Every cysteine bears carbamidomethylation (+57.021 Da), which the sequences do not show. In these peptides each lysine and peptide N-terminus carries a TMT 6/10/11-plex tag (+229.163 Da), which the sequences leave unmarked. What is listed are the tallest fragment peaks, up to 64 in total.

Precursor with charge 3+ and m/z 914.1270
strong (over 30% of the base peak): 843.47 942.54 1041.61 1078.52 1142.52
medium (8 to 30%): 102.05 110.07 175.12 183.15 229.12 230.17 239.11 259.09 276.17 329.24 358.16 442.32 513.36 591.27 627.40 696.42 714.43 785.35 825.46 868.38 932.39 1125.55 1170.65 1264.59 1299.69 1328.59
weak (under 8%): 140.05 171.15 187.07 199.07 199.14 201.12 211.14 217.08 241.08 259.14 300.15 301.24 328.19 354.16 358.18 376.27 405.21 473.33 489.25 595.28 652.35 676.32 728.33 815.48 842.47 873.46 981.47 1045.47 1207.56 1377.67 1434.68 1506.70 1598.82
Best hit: VLANSEVVEELGEPIM(+15.99)GHGEETR
Confidence: 99%
Modifications: oxidation on M16 | Formula: C113[13C]4H191N30[15N]O42S | Monoisotopic mass: 2739.3588 Da | Precursor mass error: +0.1 ppm | Bond coverage: 20 of 22 | Order not shown by the fragments: G12-E13, G19-E20
Assigned peaks: y1 = 175.12 | y2 = 276.17 | y3 = 405.21 | y5 = 591.27 | y6 = 728.33 | y7 = 785.35 | y8 = 932.39 | y9 = 1045.47 | y10 = 1142.52 | y12 = 1328.59 | b1 = 329.24 | b2 = 442.32 | b3 = 513.36 | b4 = 627.40 | b5 = 714.43 | b6 = 843.47 | b7 = 942.54 | b8 = 1041.61 | b9 = 1170.65 | b10 = 1299.69 | y2-NH3 = 259.14 | y8-CH4SO = 868.38 | y9-CH4SO = 981.47 | y10-CH4SO = 1078.52 | y11-CH4SO = 1207.56 | y12-CH4SO = 1264.59 | y13-CH4SO = 1377.67 | y14-CH4SO = 1506.70 | b5-H2O = 696.42 | b6-H2O = 825.46 | a1 = 301.24 | a6 = 815.48 | int VV-CO = 171.15 | int PI-CO = 183.15 | int GE = 187.07 | int SE-H2O = 199.07 | int VV = 199.14 | int EV-CO = 201.12 | int PI = 211.14 | int SE = 217.08 | int EV = 229.12 | int EE-H2O = 241.08 | int EE = 259.09 | int ELG = 300.15 | int EVV = 328.19 | int VEE = 358.16 | int PIM(+15.99) = 358.18 | immonium E = 102.05 | immonium H = 110.07 | cleaved tag = 230.17

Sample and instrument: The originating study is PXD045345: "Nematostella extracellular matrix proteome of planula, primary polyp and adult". The sample comes from Nematostella vectensis. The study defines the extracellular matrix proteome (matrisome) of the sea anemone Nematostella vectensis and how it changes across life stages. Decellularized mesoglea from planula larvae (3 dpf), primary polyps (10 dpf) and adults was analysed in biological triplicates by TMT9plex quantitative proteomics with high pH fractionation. Experimental condition: material: decellularized mesoglea (extracellular matrix). The peptides result from digestion with trypsin. Acquisition instrument: Q Exactive.